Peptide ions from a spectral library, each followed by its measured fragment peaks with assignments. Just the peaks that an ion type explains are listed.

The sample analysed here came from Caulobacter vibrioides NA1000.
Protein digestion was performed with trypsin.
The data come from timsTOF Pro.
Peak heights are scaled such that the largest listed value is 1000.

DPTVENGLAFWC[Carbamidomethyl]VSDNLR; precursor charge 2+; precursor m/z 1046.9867
- 296.124, 87 <b3-H2O>
- 314.134, 33 <b3>
- 395.190, 98 <b4-H2O>
- 402.248, 24 <y3>
- 413.203, 34 <b4>
- 517.273, 25 <y4>
- 524.233, 12 <b5-H2O>
- 542.243, 87 <b5>
- 593.254, 11 <int(FWC[Carbamidomethyl]V)>
- 604.306, 93 <y5>
- 639.262, 13 <b6-NH3>
- 656.286, 59 <b6>
- 696.283, 14 <b7-NH3>
- 703.369, 45 <y6>
- 713.307, 43 <b7>
- 798.401, 17 <a8>
- 808.373, 19 <b8-H2O>
- 826.389, 47 <b8>
- 863.404, 156 <y7>
- 880.412, 21 <b9-NH3>
- 897.431, 71 <b9>
- 1026.485, 21 <b10-H2O>
- 1196.556, 30 <y9>
- 1267.588, 24 <y10>
- 1268.583, 24 <y10 13C>
- 1437.689, 13 <y12>
- 1680.776, 33 <y14>
- 1779.844, 20 <y15>
- 1880.888, 21 <y16>
- 1960.913, 14 <y17-NH3>
- 1977.944, 16 <y17>
- 2092.973, 1000 <p>
Est. probability: 99%

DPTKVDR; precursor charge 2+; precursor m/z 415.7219
- 213.085, 20 <b2>
- 250.644, 23 <y4-NH3++>
- 273.119, 32 <y2-NH3>
- 290.145, 38 <y2>
- 296.124, 18 <b3-H2O>
- 309.682, 32 <y5++>
- 314.135, 30 <b3>
- 329.217, 13 <int(TKV)>
- 343.198, 12 <int(KVD)>
- 349.204, 36 <y6-H2O++>
- 372.188, 28 <y3-NH3>
- 389.215, 412 <y3>
- 426.274, 37 <int(PTKV)>
- 444.247, 10 <int(TKVD)>
- 499.295, 14 <y4-H2O>
- 500.281, 60 <y4-NH3>
- 517.309, 607 <y4>
- 600.346, 89 <y5-H2O>
- 601.330, 76 <y5-NH3>
- 618.356, 1000 <y5>
- 715.409, 445 <y6>
- 830.439, 75 <p>
Est. probability: 99%

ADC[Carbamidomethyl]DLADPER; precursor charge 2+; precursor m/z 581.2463
- 227.101, 40 <int(PE)>
- 347.102, 152 <b3>
- 391.088, 150 <int(DC[Carbamidomethyl]D)>
- 401.213, 814 <y3>
- 444.118, 79 <b4-H2O>
- 460.184, 77 <int(C[Carbamidomethyl]DLA)>
- 462.131, 90 <b4>
- 516.240, 625 <y4>
- 545.726, 36 <y9++>
- 547.219, 59 <a5>
- 557.199, 60 <b5-H2O>
- 575.212, 76 <b5>
- 587.277, 1000 <y5>
- 646.245, 40 <b6>
- 700.360, 399 <y6>
- 815.389, 662 <y7>
- 975.419, 438 <y8>
- 1090.444, 38 <y9>
- 1161.477, 163 <p>
Est. probability: 99%

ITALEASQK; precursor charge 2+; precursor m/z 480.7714
- 286.171, 56 <b3>
- 314.173, 38 <int(ALE)>
- 362.204, 151 <y3>
- 415.216, 38 <int(TALE)>
- 415.231, 83 <y4-H2O>
- 433.241, 217 <y4>
- 545.252, 75 <y5-NH3>
- 562.283, 288 <y5>
- 675.366, 377 <y6>
- 746.403, 717 <y7>
- 847.446, 1000 <y8>
Est. probability: 99%

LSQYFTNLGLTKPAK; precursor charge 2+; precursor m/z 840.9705
- 301.185, 31 <a3>
- 311.172, 87 <b3-H2O>
- 312.158, 33 <b3-NH3>
- 315.202, 104 <y3>
- 327.200, 37 <int(TKP)>
- 329.183, 138 <b3>
- 400.253, 31 <int(GLTK)>
- 443.295, 95 <y4>
- 492.253, 40 <b4>
- 521.807, 32 <y10++>
- 540.242, 29 <int(QYFT)>
- 544.339, 59 <y5>
- 611.319, 124 <a5>
- 621.304, 51 <b5-H2O>
- 639.322, 54 <b5>
- 676.881, 43 <y12++>
- 714.462, 176 <y7>
- 732.408, 87 <b13++>
- 827.547, 44 <y8>
- 831.961, 34 <p-H2O++>
- 941.589, 91 <y9>
- 1042.605, 33 <y10>
- 1189.688, 97 <y11>
- 1680.934, 1000 <p>
Est. probability: 99%